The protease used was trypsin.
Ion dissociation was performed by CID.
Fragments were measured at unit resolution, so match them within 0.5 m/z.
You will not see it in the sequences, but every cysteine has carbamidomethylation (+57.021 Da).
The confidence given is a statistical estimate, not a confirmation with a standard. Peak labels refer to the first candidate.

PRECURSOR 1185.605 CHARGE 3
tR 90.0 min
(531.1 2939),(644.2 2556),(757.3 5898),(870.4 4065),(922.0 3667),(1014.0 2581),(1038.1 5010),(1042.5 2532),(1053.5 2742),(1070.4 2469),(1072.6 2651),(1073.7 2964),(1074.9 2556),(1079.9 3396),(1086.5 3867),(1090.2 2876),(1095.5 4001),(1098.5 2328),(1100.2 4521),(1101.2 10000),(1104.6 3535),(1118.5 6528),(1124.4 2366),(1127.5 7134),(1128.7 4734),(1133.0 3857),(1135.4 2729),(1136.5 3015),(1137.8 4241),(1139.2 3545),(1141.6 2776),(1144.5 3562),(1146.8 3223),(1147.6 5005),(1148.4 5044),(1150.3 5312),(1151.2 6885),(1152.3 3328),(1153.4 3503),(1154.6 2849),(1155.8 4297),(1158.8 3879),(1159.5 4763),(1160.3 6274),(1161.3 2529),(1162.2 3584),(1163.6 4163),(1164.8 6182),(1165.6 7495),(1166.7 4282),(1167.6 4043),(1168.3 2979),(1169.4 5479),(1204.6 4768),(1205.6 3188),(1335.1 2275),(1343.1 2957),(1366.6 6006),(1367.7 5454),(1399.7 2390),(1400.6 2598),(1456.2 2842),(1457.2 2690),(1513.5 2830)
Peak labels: no assignments
Potential peptides: no reliable match